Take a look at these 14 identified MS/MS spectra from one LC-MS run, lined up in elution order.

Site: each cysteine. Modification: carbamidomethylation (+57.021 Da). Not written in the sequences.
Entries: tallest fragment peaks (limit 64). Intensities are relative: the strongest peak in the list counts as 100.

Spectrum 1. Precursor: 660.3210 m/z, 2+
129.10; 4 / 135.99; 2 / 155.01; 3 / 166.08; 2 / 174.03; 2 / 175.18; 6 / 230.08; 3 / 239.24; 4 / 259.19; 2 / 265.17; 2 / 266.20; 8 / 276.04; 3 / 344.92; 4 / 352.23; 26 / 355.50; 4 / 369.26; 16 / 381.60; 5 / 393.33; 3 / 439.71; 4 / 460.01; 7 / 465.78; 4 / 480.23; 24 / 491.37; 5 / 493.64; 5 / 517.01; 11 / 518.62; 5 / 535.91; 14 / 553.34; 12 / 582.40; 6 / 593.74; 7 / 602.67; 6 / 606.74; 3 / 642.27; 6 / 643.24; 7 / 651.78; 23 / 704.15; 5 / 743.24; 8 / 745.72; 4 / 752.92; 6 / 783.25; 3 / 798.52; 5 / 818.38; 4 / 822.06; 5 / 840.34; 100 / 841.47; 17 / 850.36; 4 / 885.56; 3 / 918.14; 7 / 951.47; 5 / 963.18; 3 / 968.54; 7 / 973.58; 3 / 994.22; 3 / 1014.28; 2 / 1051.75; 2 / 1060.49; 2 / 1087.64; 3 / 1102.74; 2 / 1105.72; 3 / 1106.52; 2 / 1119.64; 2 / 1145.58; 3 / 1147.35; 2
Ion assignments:
- 175.18: y1
- 352.23: b3
- 480.23: b4
- 517.01: y4
- 553.34: y9²⁺
- 743.24: y6
- 840.34: y7
- 841.47: y7 13C
- 951.47: y8-NH3
- 968.54: y8
- 1087.64: y9-H2O
- 1145.58: b10
Proposed peptide: DVHQPPEDLNR
Certainty: very strong

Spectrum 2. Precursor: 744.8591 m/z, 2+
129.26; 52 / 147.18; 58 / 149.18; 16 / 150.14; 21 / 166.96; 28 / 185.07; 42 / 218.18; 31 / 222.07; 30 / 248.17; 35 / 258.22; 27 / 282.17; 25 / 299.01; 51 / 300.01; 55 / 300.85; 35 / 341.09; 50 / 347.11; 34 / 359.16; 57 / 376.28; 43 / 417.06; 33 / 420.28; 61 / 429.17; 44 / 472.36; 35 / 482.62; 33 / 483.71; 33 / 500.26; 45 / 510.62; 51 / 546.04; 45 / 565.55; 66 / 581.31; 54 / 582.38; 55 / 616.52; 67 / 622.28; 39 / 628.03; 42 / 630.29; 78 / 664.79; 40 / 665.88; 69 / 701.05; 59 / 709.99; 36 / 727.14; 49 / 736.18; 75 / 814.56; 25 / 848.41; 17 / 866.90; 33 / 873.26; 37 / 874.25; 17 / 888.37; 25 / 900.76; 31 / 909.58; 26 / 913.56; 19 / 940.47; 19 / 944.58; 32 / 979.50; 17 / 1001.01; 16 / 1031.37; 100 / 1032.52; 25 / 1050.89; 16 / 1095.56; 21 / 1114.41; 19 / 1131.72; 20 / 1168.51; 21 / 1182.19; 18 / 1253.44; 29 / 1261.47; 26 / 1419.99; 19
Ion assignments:
- 147.18: y1
- 218.18: y2
- 341.09: b4-H2O
- 359.16: b4
- 376.28: y4
- 630.29: y12²⁺
- 665.88: y13²⁺
- 873.26: y8
- 874.25: y8 13C
- 913.56: b9
- 944.58: y9
- 1031.37: y10
- 1032.52: y10 13C
- 1095.56: b11-H2O
- 1253.44: b13-H2O
Proposed peptide: SAAEVSAHCSLSAAK
Certainty: very strong

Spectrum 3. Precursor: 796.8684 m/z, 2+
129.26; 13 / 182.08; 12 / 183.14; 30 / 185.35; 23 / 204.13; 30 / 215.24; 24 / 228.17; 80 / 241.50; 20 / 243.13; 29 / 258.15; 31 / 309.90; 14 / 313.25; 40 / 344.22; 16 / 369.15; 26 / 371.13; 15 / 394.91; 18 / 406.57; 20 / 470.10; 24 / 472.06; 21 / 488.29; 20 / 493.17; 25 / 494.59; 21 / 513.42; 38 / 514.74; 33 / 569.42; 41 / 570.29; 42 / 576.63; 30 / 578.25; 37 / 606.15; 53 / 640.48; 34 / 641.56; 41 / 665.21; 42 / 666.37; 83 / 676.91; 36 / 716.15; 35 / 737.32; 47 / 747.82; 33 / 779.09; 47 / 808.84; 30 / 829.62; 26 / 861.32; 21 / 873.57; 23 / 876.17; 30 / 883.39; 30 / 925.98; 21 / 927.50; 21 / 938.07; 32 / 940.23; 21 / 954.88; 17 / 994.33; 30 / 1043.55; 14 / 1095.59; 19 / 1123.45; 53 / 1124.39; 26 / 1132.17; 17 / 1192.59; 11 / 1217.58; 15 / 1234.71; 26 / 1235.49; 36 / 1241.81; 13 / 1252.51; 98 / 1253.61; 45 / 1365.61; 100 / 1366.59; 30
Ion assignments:
- 228.17: b3
- 313.25: a4
- 369.15: y7²⁺
- 666.37: y6
- 737.32: y7
- 927.50: b9
- 994.33: y9
- 1123.45: y10
- 1124.39: y10 13C
- 1252.51: y11
- 1253.61: y11 13C
- 1365.61: y12
- 1366.59: y12 13C
Proposed peptide: GAVIEEEQASDTDTK
Certainty: very strong

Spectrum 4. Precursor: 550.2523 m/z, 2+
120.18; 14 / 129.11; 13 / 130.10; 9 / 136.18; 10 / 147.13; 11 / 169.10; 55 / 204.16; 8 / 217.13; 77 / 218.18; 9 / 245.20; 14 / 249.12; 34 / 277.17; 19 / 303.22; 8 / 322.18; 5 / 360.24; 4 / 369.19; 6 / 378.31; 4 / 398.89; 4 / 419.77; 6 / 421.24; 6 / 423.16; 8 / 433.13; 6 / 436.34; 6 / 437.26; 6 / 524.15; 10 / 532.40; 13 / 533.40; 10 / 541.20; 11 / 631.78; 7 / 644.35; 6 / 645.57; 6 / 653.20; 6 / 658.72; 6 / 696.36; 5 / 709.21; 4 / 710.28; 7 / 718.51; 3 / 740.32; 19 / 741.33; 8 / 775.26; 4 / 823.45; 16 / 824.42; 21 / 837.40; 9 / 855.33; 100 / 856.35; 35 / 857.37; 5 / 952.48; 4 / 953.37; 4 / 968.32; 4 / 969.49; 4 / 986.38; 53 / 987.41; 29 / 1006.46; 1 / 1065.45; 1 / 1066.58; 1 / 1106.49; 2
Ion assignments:
- 120.18: imm(F)
- 129.11: y1-H2O
- 147.13: y1
- 217.13: a2
- 245.20: b2
- 360.24: b3
- 423.16: y3
- 524.15: y4
- 541.20: parent-H2O²⁺
- 653.20: y5
- 740.32: y6
- 741.33: y6 13C
- 824.42: b7
- 837.40: y7-H2O
- 855.33: y7
- 856.35: y7 13C
- 953.37: b8
- 968.32: y8-H2O
- 969.49: y8-NH3
- 986.38: y8
- 987.41: y8 13C
Proposed peptide: IMDSETFEK
Certainty: very strong

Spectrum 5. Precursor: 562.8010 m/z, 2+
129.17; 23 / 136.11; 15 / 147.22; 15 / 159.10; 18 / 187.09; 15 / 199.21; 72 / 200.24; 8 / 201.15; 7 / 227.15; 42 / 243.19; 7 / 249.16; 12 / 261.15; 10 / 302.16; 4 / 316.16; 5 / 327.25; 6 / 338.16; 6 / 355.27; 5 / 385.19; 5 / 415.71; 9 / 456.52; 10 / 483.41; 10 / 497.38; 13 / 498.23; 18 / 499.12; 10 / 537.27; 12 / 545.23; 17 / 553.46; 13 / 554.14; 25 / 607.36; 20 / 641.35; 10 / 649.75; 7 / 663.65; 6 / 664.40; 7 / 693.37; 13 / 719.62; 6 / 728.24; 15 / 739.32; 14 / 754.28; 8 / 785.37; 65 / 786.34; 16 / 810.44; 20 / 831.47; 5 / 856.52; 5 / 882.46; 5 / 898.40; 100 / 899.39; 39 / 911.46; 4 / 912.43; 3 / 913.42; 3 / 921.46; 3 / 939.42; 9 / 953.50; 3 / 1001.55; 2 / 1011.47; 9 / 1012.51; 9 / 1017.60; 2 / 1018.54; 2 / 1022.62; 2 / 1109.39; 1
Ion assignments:
- 136.11: imm(Y)
- 199.21: a2
- 227.15: b2
- 338.16: y2
- 497.38: y9-H2O²⁺
- 537.27: y4-NH3
- 554.14: y4
- 641.35: y5
- 728.24: y6
- 785.37: y7
- 786.34: y7 13C
- 898.40: y8
- 899.39: y8 13C
- 1011.47: y9
Proposed peptide: IIIGSSSEYR
Certainty: very strong

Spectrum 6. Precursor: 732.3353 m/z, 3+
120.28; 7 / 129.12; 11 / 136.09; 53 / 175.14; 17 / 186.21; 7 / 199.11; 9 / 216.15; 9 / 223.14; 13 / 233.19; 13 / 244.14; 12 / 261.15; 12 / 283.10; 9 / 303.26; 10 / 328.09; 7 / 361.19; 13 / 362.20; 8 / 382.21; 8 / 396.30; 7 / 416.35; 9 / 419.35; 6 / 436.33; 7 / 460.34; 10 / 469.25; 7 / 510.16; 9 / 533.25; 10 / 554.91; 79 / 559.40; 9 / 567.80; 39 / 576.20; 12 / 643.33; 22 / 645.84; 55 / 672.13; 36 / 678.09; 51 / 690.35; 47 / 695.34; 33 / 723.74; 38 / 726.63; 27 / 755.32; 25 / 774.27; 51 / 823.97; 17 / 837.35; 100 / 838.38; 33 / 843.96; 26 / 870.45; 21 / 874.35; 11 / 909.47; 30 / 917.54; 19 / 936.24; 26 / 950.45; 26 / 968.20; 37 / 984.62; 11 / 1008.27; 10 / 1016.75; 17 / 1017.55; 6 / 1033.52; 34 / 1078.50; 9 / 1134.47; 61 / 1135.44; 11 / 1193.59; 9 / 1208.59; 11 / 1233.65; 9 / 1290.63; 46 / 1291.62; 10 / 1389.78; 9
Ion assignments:
- 120.28: imm(F)
- 136.09: imm(Y)
- 175.14: y1
- 233.19: a2
- 261.15: b2
- 303.26: y2
- 416.35: y3
- 419.35: y6²⁺
- 559.40: b9²⁺
- 576.20: y4
- 645.84: y15³⁺
- 672.13: b5
- 678.09: y16³⁺
- 690.35: y5
- 726.63: parent-H2O³⁺
- 837.35: y6
- 838.38: y6 13C
- 843.96: y13²⁺
- 874.35: b7
- 917.54: y14²⁺
- 950.45: y7
- 968.20: y15²⁺
- 1016.75: y16²⁺
- 1078.50: y8
- 1193.59: y9
Proposed peptide: YPTM[Oxidation]YSDKDQIFNCIQR
Certainty: very strong

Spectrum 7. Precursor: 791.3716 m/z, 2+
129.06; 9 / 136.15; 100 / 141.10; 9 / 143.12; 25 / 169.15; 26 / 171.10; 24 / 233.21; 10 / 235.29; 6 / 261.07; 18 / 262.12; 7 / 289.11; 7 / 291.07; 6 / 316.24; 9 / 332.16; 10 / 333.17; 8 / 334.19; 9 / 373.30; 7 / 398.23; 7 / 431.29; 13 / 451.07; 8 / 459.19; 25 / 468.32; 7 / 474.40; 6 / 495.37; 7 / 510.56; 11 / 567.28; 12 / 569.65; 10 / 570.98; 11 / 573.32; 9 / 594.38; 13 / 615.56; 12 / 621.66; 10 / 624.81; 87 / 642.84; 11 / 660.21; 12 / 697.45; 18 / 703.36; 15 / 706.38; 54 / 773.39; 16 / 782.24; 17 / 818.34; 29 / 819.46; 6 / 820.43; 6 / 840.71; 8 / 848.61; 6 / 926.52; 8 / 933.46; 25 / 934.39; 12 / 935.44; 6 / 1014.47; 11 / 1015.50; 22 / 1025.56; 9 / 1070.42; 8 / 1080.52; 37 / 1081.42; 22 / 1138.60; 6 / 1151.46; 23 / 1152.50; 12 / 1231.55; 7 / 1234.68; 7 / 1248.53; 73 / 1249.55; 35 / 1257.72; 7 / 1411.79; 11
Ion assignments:
- 129.06: y1-H2O
- 136.15: imm(Y)
- 143.12: a2
- 171.10: b2
- 261.07: y2
- 316.24: b3-H2O
- 334.19: b3
- 431.29: b4
- 459.19: y4
- 567.28: y10-H2O²⁺
- 573.32: y5
- 624.81: y11²⁺
- 697.45: y12-H2O²⁺
- 706.38: y12²⁺
- 782.24: parent-H2O²⁺
- 818.34: y7
- 819.46: y7 13C
- 933.46: y8
- 934.39: y8 13C
- 1080.52: y9
- 1081.42: y9 13C
- 1151.46: y10
- 1152.50: y10 13C
- 1231.55: y11-NH3
- 1248.53: y11
- 1249.55: y11 13C
Proposed peptide: AVYPAFDMNNPTNK
Certainty: very strong

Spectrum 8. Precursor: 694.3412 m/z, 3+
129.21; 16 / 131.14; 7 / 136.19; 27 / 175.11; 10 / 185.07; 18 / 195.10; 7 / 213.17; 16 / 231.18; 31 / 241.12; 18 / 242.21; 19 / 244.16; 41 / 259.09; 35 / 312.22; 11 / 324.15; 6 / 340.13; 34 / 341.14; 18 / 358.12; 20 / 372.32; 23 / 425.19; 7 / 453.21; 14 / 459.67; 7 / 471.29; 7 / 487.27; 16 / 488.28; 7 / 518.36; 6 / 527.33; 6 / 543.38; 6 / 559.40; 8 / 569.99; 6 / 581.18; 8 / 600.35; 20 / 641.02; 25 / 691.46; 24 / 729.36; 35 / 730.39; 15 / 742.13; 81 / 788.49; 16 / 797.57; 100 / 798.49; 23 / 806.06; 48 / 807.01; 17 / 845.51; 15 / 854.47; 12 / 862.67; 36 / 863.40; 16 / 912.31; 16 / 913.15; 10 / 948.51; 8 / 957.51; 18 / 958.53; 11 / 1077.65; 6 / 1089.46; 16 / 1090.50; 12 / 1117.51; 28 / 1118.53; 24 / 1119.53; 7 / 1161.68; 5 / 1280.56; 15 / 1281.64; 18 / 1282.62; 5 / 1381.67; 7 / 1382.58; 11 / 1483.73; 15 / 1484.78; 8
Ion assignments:
- 136.19: imm(Y)
- 231.18: a2
- 241.12: b2-H2O
- 244.16: y2
- 259.09: b2
- 340.13: b3-H2O
- 358.12: b3
- 372.32: y3
- 453.21: b4-H2O
- 471.29: b4
- 487.27: y4
- 488.28: y4 13C
- 559.40: y9²⁺
- 581.18: b5-H2O
- 600.35: y5
- 641.02: y10²⁺
- 691.46: y11²⁺
- 729.36: y6
- 730.39: y6 13C
- 742.13: y12²⁺
- 797.57: b13²⁺ or y13-NH3²⁺
- 806.06: y13²⁺
- 862.67: y14²⁺
- 912.31: y15²⁺
- 957.51: y8
- 958.53: y8 13C
- 1117.51: y9
- 1118.53: y9 13C
- 1280.56: y10
- 1381.67: y11
Proposed peptide: EEVLQTTYCDIELDKPK
Certainty: very strong

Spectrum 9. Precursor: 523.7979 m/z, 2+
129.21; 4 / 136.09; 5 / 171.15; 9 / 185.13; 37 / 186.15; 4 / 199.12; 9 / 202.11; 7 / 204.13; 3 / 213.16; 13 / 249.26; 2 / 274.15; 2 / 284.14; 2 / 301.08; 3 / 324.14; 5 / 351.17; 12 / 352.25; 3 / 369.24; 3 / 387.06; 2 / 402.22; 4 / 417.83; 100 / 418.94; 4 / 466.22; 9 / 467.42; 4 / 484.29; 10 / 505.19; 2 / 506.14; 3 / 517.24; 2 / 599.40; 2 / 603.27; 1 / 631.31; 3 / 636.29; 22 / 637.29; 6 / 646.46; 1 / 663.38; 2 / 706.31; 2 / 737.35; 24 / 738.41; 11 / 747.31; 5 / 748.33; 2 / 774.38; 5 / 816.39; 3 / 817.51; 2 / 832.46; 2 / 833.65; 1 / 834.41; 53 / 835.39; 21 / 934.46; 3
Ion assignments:
- 185.13: a2
- 204.13: y2
- 213.16: b2
- 351.17: y3
- 352.25: y3 13C
- 369.24: y7²⁺
- 417.83: y8²⁺
- 466.22: y4
- 636.29: y6
- 637.29: y6 13C
- 737.35: y7
- 738.41: y7 13C
- 816.39: y8-H2O
- 817.51: y8-H2O 13C
- 834.41: y8
- 835.39: y8 13C
Proposed peptide: LVPTGLDFGK
Certainty: very strong

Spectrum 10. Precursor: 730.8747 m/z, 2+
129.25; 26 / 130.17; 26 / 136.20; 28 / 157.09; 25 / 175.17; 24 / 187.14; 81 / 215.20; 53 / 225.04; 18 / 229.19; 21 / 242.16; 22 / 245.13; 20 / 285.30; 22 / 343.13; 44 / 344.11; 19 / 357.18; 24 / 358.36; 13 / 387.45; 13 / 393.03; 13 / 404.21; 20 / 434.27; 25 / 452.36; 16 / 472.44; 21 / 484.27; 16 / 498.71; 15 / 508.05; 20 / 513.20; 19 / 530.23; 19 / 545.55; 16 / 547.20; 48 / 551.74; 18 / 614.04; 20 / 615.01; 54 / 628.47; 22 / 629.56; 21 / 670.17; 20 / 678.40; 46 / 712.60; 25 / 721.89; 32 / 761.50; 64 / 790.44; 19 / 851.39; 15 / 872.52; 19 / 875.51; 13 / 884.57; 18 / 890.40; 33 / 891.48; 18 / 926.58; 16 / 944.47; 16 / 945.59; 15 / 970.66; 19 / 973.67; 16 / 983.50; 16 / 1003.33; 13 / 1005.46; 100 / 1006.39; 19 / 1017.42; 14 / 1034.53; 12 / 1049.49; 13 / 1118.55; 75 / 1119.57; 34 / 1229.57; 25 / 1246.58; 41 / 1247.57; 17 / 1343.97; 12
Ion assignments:
- 157.09: y1-H2O
- 175.17: y1
- 187.14: a2
- 215.20: b2
- 343.13: b3
- 434.27: y3
- 530.23: y4-NH3
- 547.20: y4
- 615.01: y10-H2O²⁺
- 628.47: y5-H2O
- 721.89: parent-H2O²⁺
- 761.50: y6
- 872.52: y7-H2O
- 890.40: y7
- 891.48: y7 13C
- 1005.46: y8
- 1006.39: y8 13C
- 1118.55: y9
- 1119.57: y9 13C
- 1229.57: y10-NH3
- 1246.58: y10
- 1247.57: y10 13C
Proposed peptide: TLQLDEDVLCVR
Certainty: very strong

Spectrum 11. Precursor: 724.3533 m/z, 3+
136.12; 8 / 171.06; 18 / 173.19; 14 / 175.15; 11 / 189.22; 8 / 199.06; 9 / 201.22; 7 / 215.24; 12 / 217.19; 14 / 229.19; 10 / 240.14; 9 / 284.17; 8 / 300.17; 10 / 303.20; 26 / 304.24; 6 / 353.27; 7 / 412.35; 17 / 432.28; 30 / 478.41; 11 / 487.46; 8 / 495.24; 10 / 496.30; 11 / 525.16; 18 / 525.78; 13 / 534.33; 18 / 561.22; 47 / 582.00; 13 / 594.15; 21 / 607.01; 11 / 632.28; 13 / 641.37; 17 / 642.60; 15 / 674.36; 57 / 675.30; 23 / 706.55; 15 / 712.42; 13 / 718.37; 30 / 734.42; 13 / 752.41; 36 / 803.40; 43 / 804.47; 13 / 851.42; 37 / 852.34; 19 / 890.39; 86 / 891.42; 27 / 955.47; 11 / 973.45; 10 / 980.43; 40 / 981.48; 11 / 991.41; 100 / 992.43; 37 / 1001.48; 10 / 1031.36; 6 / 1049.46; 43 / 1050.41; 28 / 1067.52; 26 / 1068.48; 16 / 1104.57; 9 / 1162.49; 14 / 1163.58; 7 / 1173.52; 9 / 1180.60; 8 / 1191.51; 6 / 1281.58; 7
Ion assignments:
- 175.15: y1
- 201.22: a2
- 229.19: b2
- 303.20: y2
- 432.28: y3
- 495.24: b4
- 496.30: y8²⁺
- 534.33: b10²⁺
- 561.22: y4
- 582.00: b11-H2O²⁺
- 594.15: b5
- 632.28: b12-H2O²⁺
- 641.37: b12²⁺
- 674.36: y5
- 675.30: y5 13C
- 718.37: parent-H2O³⁺
- 734.42: b7-H2O
- 752.41: b7
- 803.40: y6
- 804.47: y6 13C
- 851.42: b8
- 852.34: b8 13C
- 890.39: y7
- 891.42: y7 13C
- 973.45: y8-H2O
- 980.43: b9
- 981.48: b9 13C
- 991.41: y8
- 992.43: y8 13C
- 1049.46: b10-H2O
- 1050.41: b10-H2O 13C
- 1067.52: b10
- 1068.48: b10 13C
- 1104.57: y9
- 1180.60: b11
- 1191.51: y10
- 1281.58: b12
Proposed peptide: LDEHVSAVESLTSELEEQR
Certainty: very strong

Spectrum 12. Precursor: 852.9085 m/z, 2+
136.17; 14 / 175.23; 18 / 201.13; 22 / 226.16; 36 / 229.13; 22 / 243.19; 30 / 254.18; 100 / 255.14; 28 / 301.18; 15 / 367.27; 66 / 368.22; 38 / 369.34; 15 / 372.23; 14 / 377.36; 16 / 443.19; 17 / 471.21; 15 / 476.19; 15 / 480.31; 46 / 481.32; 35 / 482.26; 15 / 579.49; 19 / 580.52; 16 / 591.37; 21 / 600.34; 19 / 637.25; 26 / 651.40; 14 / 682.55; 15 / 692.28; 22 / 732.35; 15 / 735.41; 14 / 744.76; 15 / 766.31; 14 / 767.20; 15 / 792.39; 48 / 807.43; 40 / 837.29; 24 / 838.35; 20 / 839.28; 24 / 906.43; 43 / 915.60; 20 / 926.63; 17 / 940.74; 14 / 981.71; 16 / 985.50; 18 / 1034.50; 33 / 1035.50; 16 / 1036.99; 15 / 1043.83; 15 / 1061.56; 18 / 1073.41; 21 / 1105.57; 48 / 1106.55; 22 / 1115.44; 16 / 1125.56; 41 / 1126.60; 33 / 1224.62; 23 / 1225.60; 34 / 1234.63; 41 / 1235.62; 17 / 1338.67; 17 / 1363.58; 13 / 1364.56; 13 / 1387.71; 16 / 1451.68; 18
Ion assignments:
- 175.23: y1
- 201.13: a2
- 229.13: b2
- 443.19: a4
- 471.21: b4
- 476.19: y4
- 591.37: y5
- 600.34: b5
- 682.55: y12²⁺
- 692.28: y6
- 807.43: y7
- 906.43: y8
- 985.50: a9
- 1034.50: y9
- 1035.50: y9 13C
- 1105.57: y10
- 1106.55: y10 13C
- 1234.63: y11
- 1235.62: y11 13C
- 1363.58: y12
- 1364.56: y12 13C
Proposed peptide: DILEEAQVDTDVAMR
Certainty: very strong

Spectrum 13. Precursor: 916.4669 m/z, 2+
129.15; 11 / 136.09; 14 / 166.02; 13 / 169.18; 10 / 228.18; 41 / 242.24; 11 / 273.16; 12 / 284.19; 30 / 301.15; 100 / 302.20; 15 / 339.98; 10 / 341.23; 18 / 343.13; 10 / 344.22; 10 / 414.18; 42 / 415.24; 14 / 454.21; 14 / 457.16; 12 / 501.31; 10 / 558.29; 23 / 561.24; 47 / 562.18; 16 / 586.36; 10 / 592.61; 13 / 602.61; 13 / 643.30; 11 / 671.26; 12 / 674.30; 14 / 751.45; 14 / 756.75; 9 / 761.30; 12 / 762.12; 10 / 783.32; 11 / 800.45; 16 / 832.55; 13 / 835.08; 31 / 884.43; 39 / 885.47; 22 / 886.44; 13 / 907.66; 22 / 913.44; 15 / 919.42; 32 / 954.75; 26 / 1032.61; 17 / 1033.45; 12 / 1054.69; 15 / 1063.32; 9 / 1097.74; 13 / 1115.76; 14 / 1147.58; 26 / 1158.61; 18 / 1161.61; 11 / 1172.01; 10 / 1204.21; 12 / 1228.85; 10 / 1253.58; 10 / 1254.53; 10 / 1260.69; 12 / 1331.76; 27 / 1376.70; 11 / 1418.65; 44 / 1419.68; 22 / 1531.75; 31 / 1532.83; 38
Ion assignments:
- 129.15: y1-H2O
- 273.16: a2
- 301.15: b2
- 414.18: b3
- 415.24: b3 13C
- 501.31: b4
- 558.29: b5
- 561.24: y5
- 562.18: y5 13C
- 643.30: a6
- 671.26: b6
- 674.30: y6
- 761.30: y7
- 800.45: b7
- 832.55: y8
- 835.08: y16²⁺
- 907.66: parent-H2O²⁺
- 913.44: b8
- 919.42: y9
- 1032.61: y10
- 1033.45: y10 13C
- 1158.61: b11
- 1161.61: y11
- 1253.58: b12-H2O
- 1331.76: y13
- 1418.65: y14
- 1419.68: y14 13C
- 1531.75: y15
Proposed peptide: YHLSGLELSASLPDMAK
Certainty: very strong

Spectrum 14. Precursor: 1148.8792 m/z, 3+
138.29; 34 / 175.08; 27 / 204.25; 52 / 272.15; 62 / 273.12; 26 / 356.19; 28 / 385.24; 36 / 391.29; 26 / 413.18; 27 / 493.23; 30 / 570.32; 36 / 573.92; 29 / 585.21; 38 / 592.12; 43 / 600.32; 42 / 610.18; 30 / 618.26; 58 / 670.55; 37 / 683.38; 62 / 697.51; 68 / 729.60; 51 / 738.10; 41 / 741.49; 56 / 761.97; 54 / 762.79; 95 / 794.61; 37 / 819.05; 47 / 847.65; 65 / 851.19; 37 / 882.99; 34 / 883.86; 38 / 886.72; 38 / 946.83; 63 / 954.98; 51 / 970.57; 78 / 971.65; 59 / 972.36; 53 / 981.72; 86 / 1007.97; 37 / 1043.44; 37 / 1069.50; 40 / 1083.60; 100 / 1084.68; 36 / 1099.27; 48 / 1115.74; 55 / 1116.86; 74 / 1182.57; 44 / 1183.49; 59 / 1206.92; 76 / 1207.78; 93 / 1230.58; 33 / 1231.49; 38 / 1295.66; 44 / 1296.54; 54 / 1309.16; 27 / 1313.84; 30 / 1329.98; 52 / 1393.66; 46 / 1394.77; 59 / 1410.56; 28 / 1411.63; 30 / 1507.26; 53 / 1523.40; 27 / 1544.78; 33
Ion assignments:
- 175.08: y1
- 272.15: y2
- 385.24: y3
- 670.55: y6
- 697.51: y12²⁺ or b11²⁺
- 741.49: y7
- 883.86: b15²⁺
- 970.57: y9
- 971.65: y9 13C
- 1083.60: y10
- 1084.68: y10 13C
- 1182.57: y23²⁺
- 1183.49: b9
- 1230.58: y11
- 1393.66: b11 or y12
Proposed peptide: AFQMDYYYTPLMIGAAGSAYM[Oxidation]INDAATILPR
Certainty: strong

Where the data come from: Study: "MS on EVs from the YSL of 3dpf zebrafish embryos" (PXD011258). The sample was taken from Danio rerio. Digestion: trypsin. Fragmentation: HCD; instrument: LTQ Orbitrap. Expect fragment mass errors of up to 0.5 m/z.